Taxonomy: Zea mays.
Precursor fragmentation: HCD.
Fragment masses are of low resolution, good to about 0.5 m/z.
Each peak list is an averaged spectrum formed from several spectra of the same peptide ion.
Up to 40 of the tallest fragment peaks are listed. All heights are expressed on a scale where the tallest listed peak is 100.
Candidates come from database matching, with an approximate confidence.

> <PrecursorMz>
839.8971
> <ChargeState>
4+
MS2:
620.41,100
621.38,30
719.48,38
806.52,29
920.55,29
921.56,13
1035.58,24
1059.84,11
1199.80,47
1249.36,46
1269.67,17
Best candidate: FGTVLENVVFDEHTREVDYADNSVTENTR 90%
Mods: none
Elemental formula: C144H218N40O53
Calculated mass: 3355.5593 Da
Share of listed intensity explained: 100%
Bond coverage: 8 of 28
Residues whose order the peaks leave open: F1-V8, F10-D18, Y19-A20, T25-R29
Annotated peaks: 620.41 y5, 1199.80 y20^2, 1249.36 y21^2, 719.48 y6, 621.38 y5 M+1, 806.52 y7, 920.55 y8, 1035.58 y9, 1269.67 y11, 921.56 y8 M+1, 1059.84 y18-H2O^2